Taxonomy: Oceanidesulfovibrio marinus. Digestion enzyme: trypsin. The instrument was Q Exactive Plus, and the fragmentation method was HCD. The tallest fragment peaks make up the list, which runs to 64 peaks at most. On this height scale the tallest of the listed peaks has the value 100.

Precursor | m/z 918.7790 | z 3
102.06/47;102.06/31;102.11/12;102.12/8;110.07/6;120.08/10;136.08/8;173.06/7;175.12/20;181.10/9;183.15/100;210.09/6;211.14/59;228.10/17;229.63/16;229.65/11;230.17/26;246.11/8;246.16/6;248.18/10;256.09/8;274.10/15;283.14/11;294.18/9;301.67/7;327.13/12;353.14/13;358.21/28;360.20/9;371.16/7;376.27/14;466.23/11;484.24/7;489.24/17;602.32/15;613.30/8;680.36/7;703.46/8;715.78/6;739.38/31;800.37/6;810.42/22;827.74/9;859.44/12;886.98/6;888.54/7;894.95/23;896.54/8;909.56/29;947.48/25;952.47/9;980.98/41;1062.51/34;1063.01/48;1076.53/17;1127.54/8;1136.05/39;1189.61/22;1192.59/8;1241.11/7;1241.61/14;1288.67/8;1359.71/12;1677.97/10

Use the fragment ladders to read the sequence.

Since the precursor at m/z 918.7790 has charge 3+, its neutral mass is 2753.315 Da.

y ladder from the C-terminus, baseline water + proton = 19.018:
y1 175.12: +156.10 = R
y2 246.16: +71.04 = A
y3 360.20: +114.04 = N
y4 489.24: +129.04 = E
y5 602.32: +113.08 = L/I
y6 739.38: +137.06 = H
y7 810.42: +71.04 = A
y8 947.48: +137.06 = H
y9 1076.53: +129.05 = E
y10 1189.61: +113.08 = L/I
y11 1288.67: +99.06 = V
y12 1359.71: +71.04 = A
The gap from the last y ion to the whole peptide (MH+) is 1394.61, which corresponds to a stretch that the mass alone does not identify

The b ions, taken from the N-terminus, build up from a proton (1.007):
b2 173.06: +172.05 = a gap, perhaps D + G
b3 274.10: +101.04 = T
b4 371.16: +97.06 = P
b5 484.24: +113.08 = L/I

Joining the ladders at b 484.24 and y 1359.71: 911.38 = a stretch that the mass alone does not identify

Result: <172.05>TPL<911.38>AVLEHAHLENAR, incomplete where a mass is shown. Mass does not tell L from I, so L stands for either.

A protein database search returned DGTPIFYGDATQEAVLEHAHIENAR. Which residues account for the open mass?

- DG: calculated 172.048, observed 172.05
- FYGDATQE: calculated 911.366, observed 911.38
Its calculated mass is 2753.305 Da, and the precursor gives 2753.315.

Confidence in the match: 99%
Fragment annotation: 175.12 y1, 246.16 y2, 360.20 y3, 489.24 y4, 602.32 y5, 301.67 y5++, 739.38 y6, 810.42 y7, 947.48 y8, 1076.53 y9, 1189.61 y10, 1288.67 y11, 1359.71 y12, 680.36 y12++, 859.44 y15++, 894.95 y16++, 952.47 y17++, 980.98 y18++, 1062.51 y19++, 1136.05 y20++, 1192.59 y21++, 1241.11 y22++, 827.74 y22+++, 173.06 b2, 274.10 b3, 371.16 b4, 484.24 b5, 1127.54 y20-NH3++, 256.09 b3-H2O, 353.14 b4-H2O, 466.23 b5-H2O, 613.30 b6-H2O, 246.11 a3, 183.15 internal-PI-CO, 211.14 internal-PI, 358.21 internal-PIF, 110.07 imm H, 120.08 imm F, 136.08 imm Y, 1063.01 y19++ M+1, 1241.61 y22++ M+1